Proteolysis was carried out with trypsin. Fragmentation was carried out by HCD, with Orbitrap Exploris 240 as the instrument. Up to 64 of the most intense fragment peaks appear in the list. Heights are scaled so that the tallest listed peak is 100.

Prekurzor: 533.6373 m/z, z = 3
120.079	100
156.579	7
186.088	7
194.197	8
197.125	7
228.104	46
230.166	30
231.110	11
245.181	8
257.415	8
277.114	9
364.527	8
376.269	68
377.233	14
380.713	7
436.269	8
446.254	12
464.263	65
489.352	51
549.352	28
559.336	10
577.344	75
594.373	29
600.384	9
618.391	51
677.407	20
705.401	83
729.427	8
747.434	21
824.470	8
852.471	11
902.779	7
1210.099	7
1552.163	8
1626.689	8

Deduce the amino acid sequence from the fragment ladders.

Taking the precursor at m/z 533.6373 with its charge of 3+, we get a neutral mass of 1597.890 Da.

Beginning at water plus a proton (19.018), read the y ions from the C-terminus:
y1 376.269: +357.251 = K(+229.16)
y2 489.352: +113.083 = L/I
y3 618.391: +129.039 = E
y4 747.434: +129.043 = E
What remains between the final y ion and the whole peptide (MH+)? 851.46 = residues left unassigned

b-ion series, N-terminus onward, starting at 1.007 (a proton):
b1 377.233: +376.226 = F with the terminal +229.16
b2 464.263: +87.030 = S
b3 577.344: +113.081 = L/I
b4 705.401: +128.057 = Q
b5 852.471: +147.070 = F

With a calculated mass of 1597.912 Da, [TMT6plex]-FSLQFEELK[TMT6plex] is the matched peptide. The ladders do not distinguish L from I.

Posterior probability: 0.99
Ions assigned:
120.08	imm F
230.17	whole tag
245.18	y2++
277.11	int FE
376.27	y1+
377.23	b1+
436.27	a2+
446.25	b2-H2O+
464.26	b2+
489.35	y2+
549.35	a3+
559.34	b3-H2O+
577.34	b3+
600.38	y3-H2O+
618.39	y3+
677.41	a4+
705.40	b4+
729.43	y4-H2O+
747.43	y4+
824.47	a5+
852.47	b5+